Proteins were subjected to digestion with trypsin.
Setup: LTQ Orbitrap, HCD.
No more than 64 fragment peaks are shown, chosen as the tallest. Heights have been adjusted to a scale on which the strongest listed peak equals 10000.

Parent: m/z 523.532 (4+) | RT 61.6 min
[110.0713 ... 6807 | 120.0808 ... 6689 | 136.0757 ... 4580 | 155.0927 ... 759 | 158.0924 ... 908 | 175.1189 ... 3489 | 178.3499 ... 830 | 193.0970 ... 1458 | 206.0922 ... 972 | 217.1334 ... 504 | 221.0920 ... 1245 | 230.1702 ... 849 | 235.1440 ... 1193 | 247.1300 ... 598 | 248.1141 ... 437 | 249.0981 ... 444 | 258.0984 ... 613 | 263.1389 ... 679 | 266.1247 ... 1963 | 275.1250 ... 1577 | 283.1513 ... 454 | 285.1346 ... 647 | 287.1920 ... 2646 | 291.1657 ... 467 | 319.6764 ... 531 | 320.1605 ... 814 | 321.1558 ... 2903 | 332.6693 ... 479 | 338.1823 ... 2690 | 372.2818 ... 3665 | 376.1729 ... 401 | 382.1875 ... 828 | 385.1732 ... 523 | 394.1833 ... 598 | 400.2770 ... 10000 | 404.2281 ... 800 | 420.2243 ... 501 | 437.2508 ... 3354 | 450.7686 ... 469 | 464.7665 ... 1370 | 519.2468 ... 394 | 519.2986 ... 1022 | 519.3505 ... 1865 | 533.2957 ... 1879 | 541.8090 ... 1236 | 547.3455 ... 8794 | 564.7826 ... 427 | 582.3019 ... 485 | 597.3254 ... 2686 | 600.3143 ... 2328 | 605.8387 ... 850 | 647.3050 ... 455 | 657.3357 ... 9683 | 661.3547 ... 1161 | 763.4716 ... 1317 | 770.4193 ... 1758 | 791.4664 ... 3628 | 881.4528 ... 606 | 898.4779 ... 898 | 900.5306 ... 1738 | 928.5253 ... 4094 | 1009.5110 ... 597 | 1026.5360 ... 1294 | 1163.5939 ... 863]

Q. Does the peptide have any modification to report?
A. Yes. What should be reported: a TMT 6/10/11-plex tag on the N-terminus.

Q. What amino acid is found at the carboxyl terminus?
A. Arginine, written R.

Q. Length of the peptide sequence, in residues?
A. The peptide has 15 residues.

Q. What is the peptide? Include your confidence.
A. [TMT6plex]-GLFPFHHQQIGYVYR
How sure: 99%

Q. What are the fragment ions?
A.
110.0713 H immonium
120.0808 F immonium
136.0757 Y immonium
158.0924 y1-NH3
175.1189 y1
193.0970 GY-CO internal
221.0920 GY internal
230.1702 cleaved tag
235.1440 YV-CO internal
247.1300 HH-CO internal
263.1389 YV internal
266.1247 HQ internal
275.1250 HH internal
285.1346 FH internal
287.1920 b1
320.1605 GYV internal
321.1558 y2-NH3
338.1823 y2
372.2818 a2
382.1875 PFH internal
394.1833 HQQ internal
400.2770 b2
420.2243 y3-NH3
437.2508 y3
464.7665 b6²⁺
519.2468 PFHH internal
519.3505 a3
533.2957 b7²⁺
547.3455 b3
582.3019 y9²⁺
597.3254 b8²⁺
600.3143 y4
647.3050 PFHHQ internal
657.3357 y5
661.3547 b9²⁺
763.4716 a5
770.4193 y6
791.4664 b5
881.4528 y7-NH3
898.4779 y7
900.5306 a6
928.5253 b6
1009.5110 y8-NH3
1026.5360 y8
1163.5939 y9

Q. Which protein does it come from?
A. Histidine-rich glycoprotein (Hrg, Q9ESB3, Mus musculus), residues 446 to 460.

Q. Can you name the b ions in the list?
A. b1, b2, b3, b5, b6, b7, b8 and b9.

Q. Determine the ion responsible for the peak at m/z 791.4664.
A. mz=791.4664; ion=b5; description=the first 5 residues (GLFPF), charge 1+

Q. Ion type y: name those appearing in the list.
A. y1, y2, y3, y4, y5, y6, y7, y8 and y9.